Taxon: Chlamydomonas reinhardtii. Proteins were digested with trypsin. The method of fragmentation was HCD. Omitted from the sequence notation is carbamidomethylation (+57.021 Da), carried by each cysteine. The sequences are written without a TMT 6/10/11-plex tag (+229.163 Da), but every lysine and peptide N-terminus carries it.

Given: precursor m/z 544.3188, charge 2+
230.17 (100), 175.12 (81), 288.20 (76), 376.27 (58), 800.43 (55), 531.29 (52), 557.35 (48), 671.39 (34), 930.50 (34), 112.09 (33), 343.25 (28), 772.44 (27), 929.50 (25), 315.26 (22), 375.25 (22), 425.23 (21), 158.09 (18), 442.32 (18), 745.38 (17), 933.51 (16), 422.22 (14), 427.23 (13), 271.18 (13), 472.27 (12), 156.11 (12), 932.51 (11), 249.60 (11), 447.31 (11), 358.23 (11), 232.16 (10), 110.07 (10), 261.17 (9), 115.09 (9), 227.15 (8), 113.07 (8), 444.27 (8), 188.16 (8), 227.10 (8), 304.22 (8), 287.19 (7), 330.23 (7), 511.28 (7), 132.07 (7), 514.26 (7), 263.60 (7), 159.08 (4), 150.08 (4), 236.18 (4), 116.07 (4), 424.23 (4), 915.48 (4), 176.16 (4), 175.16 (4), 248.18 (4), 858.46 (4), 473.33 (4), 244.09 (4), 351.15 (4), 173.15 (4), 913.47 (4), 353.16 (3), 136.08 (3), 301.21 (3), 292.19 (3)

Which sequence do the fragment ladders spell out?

The precursor has m/z 544.3188 and charge 2+, which gives a neutral mass of 1086.623 Da.

y ions: C-terminus first, starting mass water plus a proton (19.018):
y1 175.12: +156.10 = R
y2 288.20: +113.08 = L/I
y4 531.29: +243.09 = a mass that would fit D + Q, or E + N, or G + W
y6 745.38: +214.09 = a mass that would fit D + V
MH+ - last y ion: 342.25 = L/I with the terminal +229.16

b ions read from the N-terminal end; the starting point is a proton (1.007):
b1 343.25: +342.24 = L/I with the terminal +229.16
b2 442.32: +99.07 = V
b3 557.35: +115.03 = D
b4 671.39: +114.04 = N
b5 800.43: +129.04 = E
Between the last b ion and the whole peptide (MH+ - H2O): 269.19 = a mass that would fit L/I + R

The assignment is IVDNELR, and calculation gives its mass as 1086.624 Da. These steps cannot tell L from I.

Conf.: 95%
Matched peaks: 112.09 (imm(R-NH3)) | 158.09 (y1-NH3) | 175.12 (y1) | 230.17 (intact tag) | 244.09 (int. NE) | 271.18 (y2-NH3) | 288.20 (y2) | 315.26 (a1) | 343.25 (b1) | 442.32 (b2) | 514.26 (y4-NH3) | 531.29 (y4) | 557.35 (b3) | 671.39 (b4) | 745.38 (y6) | 772.44 (a5) | 800.43 (b5)